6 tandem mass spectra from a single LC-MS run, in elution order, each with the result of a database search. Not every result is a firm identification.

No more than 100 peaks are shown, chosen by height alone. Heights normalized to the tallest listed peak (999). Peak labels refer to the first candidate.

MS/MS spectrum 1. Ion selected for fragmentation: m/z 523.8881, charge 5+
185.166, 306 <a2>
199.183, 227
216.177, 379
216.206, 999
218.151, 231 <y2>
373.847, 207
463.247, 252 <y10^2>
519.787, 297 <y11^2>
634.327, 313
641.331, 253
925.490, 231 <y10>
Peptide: IVKDNQIHM(+15.99)ANLAIIGGHSVNGVAK
Reliability: low, 60%
Other candidates: none close

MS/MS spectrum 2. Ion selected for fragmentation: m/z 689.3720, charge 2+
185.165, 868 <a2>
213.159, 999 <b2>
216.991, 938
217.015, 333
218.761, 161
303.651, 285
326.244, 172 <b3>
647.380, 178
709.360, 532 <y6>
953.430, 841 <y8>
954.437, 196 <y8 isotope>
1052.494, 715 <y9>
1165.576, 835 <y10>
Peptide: IVIVEDNIYSGR
Reliability: high, 90%
Other candidates: none close
Monoisotopic mass: 1376.7300 Da
Matched intensity: 73%
From protein: Anthranilate synthase component 1 (trpE, A0AAX1K1B5)
Residues: 138-149
Taxon: Streptococcus mutans

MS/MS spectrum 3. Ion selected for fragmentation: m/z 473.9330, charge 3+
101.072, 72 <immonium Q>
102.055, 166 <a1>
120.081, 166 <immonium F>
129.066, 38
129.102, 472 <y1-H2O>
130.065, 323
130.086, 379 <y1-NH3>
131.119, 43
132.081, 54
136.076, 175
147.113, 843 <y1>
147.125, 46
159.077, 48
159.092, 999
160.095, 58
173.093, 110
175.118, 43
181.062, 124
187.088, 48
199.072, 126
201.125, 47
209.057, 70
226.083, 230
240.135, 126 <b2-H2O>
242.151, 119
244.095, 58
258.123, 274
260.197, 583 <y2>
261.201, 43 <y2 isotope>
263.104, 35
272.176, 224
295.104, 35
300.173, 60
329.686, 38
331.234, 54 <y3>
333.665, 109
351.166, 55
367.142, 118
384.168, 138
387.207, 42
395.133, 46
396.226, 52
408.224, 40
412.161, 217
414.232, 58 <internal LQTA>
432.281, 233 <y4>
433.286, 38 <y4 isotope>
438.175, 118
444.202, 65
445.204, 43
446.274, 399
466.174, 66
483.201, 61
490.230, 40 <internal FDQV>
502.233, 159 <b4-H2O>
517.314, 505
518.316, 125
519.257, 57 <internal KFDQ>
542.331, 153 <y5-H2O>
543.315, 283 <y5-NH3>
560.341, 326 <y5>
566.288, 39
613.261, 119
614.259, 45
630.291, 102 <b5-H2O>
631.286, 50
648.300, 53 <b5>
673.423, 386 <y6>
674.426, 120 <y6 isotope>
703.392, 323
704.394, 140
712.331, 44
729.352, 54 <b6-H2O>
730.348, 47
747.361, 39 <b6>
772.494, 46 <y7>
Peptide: EKFDQVLQTALK
Reliability: very high, 99%
Other candidates: none close
Monoisotopic mass: 1418.7769 Da
Matched intensity: 44%
From protein: Acetolactate synthase AlsS (alsS, A0AAX1K318)
Residues: 517-528
Taxon: Streptococcus mutans

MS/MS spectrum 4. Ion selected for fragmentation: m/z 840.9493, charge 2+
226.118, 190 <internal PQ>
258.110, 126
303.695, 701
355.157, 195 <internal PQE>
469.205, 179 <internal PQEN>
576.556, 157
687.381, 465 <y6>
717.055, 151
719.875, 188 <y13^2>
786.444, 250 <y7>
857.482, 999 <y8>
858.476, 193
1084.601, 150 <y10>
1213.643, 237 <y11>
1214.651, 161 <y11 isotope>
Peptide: EIPQENIAVIQEAAR
Reliability: high, 90%
Other candidates: none close
Monoisotopic mass: 1679.8842 Da
Matched intensity: 69%
From protein: Cof-type HAD-IIB family hydrolase (IGS65_005730, A0AAX1K0Z1)
Residues: 21-35
Taxon: Streptococcus mutans

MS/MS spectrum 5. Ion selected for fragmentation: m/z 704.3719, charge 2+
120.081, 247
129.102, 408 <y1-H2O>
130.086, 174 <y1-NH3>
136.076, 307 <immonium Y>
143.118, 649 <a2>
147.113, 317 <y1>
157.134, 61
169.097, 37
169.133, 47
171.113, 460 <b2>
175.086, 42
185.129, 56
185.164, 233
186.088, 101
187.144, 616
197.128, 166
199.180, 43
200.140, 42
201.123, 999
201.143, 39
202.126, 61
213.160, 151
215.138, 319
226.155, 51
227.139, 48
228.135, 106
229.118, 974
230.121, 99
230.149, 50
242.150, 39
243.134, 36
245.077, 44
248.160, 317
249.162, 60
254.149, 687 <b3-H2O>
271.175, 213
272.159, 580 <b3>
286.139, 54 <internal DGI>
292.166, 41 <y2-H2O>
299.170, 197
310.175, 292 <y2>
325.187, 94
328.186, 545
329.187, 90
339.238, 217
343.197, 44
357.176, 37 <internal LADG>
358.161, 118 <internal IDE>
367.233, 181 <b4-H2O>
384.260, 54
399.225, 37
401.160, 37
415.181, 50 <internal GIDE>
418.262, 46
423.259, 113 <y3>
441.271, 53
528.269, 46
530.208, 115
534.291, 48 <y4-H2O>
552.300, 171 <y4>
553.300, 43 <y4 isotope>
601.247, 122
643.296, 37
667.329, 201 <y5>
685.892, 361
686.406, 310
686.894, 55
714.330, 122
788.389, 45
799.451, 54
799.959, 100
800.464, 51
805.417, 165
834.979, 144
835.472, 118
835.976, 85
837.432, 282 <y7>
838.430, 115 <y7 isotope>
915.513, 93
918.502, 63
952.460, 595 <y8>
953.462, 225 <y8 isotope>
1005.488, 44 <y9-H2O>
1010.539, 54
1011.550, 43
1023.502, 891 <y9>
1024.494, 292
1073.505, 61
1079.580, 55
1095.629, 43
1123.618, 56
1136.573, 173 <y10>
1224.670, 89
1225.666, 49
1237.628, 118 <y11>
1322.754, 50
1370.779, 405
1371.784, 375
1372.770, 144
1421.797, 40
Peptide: GLTLADGIDEIYK
Reliability: very high, 99%
Other candidates: none close
Monoisotopic mass: 1406.7293 Da
Matched intensity: 41%
From protein: Phosphoglucomutase (IGS65_002860, A0AAX1K4R5)
Residues: 437-449
Taxon: Streptococcus mutans
Likely also present: DIVIAGGIPATSRPVLMGITK [z=3] - b2 = 229.118, y2 = 248.160, b3 = 328.186, y4 = 418.262, b4 = 441.271, y13 = 1370.779

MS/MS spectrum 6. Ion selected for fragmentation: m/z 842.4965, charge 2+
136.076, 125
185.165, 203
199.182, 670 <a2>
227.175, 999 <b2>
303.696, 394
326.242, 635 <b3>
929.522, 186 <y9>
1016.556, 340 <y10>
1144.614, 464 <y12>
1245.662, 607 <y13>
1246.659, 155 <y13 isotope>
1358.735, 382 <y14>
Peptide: IIVITGASGGLAEEIIK
Reliability: high, 90%
Other candidates: none close
Monoisotopic mass: 1682.9818 Da
Matched intensity: 86%
From protein: SDR family oxidoreductase (IGS65_001305, A0AAX1K2Z7)
Residues: 5-21
Taxon: Streptococcus mutans

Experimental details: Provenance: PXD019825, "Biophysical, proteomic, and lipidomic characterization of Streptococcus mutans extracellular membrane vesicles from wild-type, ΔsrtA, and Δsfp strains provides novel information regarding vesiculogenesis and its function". Source organism: Streptococcus mutans serotype C. Sample details: material: cytoplasmic membrane; medium: Terleckyj defined medium; genotype: sfp deletion. Proteolytic enzyme: trypsin. Measurements were performed with Q Exactive HF as the instrument.